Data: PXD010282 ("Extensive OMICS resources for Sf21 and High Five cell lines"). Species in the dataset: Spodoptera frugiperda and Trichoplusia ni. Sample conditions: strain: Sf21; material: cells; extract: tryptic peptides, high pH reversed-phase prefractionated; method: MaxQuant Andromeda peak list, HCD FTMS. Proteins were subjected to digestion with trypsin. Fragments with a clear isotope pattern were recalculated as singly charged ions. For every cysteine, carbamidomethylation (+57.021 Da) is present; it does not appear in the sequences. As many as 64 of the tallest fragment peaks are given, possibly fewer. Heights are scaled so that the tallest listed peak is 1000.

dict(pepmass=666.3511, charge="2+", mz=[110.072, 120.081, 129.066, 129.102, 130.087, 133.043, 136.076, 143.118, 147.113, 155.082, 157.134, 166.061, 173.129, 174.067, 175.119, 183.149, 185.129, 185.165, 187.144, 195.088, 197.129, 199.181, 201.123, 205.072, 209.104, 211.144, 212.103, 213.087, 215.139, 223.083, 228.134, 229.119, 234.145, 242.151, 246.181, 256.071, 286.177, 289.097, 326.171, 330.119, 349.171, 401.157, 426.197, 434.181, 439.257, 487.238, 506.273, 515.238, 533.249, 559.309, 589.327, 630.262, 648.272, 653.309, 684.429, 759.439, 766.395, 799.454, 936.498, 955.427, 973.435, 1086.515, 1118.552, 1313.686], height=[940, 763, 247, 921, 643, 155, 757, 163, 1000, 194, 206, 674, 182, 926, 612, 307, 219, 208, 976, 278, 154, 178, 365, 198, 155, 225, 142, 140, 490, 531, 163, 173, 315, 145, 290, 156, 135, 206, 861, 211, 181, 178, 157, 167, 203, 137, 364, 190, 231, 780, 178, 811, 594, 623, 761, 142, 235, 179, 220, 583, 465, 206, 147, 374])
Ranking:
1) (fo)-HGPNVDPLDLVK: good, 90%
Chemical formula: C59H94N16O19
Monoisotopic mass: 1330.6881 Da
Error: -0.4 ppm
Precursor neutral mass: 1330.688 Da
Marked peaks: 147.11 -> y1 | 246.18 -> y2 | 684.43 -> y6 | 799.45 -> y7 | 166.06 -> b1 | 223.08 -> b2 | 434.18 -> b4 | 533.25 -> b5 | 648.27 -> b6 | 973.44 -> b9 | 1086.52 -> b10 | 129.10 -> y1-18 | 130.09 -> y1-17 | 205.07 -> b2-18 | 515.24 -> b5-18 | 630.26 -> b6-18 | 955.43 -> b9-18 | 195.09 -> a2 | 326.17 -> internal-DPL | 426.20 -> internal-PNVD | 439.26 -> internal-PLDL | 110.07 -> immonium H